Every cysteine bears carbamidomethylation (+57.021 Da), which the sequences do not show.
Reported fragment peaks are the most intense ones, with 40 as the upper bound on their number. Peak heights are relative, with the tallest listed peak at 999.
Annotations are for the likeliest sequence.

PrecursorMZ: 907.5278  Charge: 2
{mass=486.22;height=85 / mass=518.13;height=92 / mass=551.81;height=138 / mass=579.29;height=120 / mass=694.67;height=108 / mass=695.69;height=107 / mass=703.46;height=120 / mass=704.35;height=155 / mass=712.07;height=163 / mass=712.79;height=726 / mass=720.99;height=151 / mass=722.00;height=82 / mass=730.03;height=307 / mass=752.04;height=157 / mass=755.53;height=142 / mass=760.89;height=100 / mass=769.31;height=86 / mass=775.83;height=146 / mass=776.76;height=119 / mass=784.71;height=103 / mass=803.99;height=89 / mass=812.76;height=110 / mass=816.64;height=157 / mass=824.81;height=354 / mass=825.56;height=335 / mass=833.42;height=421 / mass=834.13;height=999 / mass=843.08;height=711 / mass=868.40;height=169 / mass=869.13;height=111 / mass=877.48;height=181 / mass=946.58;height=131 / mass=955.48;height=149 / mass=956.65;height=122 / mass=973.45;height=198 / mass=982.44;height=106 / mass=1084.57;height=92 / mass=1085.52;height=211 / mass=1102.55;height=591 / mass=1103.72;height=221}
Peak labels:
mz,ion
518.13,y4+
703.46,y6+
946.58,y8+
1102.55,y9+
551.81,y9++
730.03,y12++
868.40,b7+
834.13,b14++
1084.57,y9-H2O+
579.29,b5-H2O+
1103.72,y9+ isotope
Top candidate: LIEKIDRRSGKKIEE - confident
Calculated monoisotopic mass: 1813.0421 Da
Mass error: -0.6 ppm
Intensity explained: 34%
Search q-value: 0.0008
Observed mass: 1813.041 Da
Order not shown by the fragments: L1-E3, K4-D6, R8-S9, G10-K11, K12-E14

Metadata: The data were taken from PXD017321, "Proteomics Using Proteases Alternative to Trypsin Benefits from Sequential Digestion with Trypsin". Species of origin: Schizosaccharomyces pombe OY26. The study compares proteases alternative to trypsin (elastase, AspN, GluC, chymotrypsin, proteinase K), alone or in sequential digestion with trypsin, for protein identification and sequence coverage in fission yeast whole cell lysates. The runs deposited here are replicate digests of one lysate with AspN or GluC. Sample conditions: strain: oy26; material: whole cell lysate; extract: in-gel digest with GluC. Digestion protease: Glu-C. Data were collected with CID fragmentation on LTQ Orbitrap Elite. Fragment m/z values are accurate only to about 0.5.